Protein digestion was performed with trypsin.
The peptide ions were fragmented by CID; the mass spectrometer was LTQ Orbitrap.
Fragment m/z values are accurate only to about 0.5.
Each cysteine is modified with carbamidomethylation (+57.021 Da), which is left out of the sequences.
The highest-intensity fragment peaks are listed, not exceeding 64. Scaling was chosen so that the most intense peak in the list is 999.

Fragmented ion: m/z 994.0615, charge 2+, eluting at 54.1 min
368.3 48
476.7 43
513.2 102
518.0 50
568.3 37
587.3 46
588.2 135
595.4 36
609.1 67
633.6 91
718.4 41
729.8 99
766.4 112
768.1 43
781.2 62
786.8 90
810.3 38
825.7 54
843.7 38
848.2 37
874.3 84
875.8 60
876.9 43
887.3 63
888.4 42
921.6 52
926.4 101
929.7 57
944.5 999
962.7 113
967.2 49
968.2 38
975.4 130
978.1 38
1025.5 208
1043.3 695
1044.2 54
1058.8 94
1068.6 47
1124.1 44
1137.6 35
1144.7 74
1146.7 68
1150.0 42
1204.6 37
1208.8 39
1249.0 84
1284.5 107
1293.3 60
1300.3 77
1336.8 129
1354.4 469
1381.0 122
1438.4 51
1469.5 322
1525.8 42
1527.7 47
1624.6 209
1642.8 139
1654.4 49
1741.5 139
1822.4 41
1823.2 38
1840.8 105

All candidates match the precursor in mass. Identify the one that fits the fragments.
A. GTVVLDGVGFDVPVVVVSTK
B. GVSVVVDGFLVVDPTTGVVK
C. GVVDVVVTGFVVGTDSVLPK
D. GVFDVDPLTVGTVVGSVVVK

It is D, GVFDVDPLTVGTVVGSVVVK. For the b and y ions, the match counts are 2 for A, 3 for B, 1 for C and 15 for D.

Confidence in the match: 99%
Peak annotations: 513.2 [y5-H2O or y11-H2O^2] | 518.0 [b5] | 588.2 [y6] | 887.3 [y9] | 888.4 [y9 M+1] | 926.4 [b9-H2O or y10-H2O] | 944.5 [y10] | 1025.5 [y11-H2O or b10-H2O] | 1043.3 [y11 or b10] | 1144.7 [y12] | 1354.4 [y14] | 1438.4 [b15-H2O] | 1469.5 [y15] | 1624.6 [b17-H2O] | 1642.8 [b17] | 1741.5 [b18] | 1840.8 [b19]